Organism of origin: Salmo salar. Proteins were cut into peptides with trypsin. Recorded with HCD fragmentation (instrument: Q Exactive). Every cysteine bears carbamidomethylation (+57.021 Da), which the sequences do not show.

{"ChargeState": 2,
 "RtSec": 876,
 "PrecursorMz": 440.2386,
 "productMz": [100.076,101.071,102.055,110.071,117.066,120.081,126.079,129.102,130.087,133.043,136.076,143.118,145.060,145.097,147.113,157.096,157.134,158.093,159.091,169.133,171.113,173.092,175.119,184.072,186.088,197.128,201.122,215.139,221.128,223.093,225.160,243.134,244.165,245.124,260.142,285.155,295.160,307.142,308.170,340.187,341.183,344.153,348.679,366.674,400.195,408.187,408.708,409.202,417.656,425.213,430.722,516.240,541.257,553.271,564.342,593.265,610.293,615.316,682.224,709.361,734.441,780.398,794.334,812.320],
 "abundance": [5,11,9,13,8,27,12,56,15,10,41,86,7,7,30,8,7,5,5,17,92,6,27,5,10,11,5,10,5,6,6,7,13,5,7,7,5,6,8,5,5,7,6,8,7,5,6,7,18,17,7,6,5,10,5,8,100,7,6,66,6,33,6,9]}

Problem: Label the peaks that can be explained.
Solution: 175.119 y_1 | 425.213 y_3 | 553.271 y_4 | 610.293 y_5 | 709.361 y_6 | 780.398 y_7 | 171.113 b_2 | 158.093 y_1-NH3 | 245.124 y_2-NH3 | 408.187 y_3-NH3 | 593.265 y_5-NH3 | 143.118 a_2 | 129.102 int(VG-CO) | 157.096 int(VG) | 186.088 int(GQ) | 285.155 int(VGQ) | 101.071 immonium Q | 136.076 immonium Y

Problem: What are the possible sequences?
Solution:
1. VAVGQYSR [very strong, 99%]

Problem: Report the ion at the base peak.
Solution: That's y_5 at m/z 610.293, in other words the last 5 residues (GQYSR), charge 1+.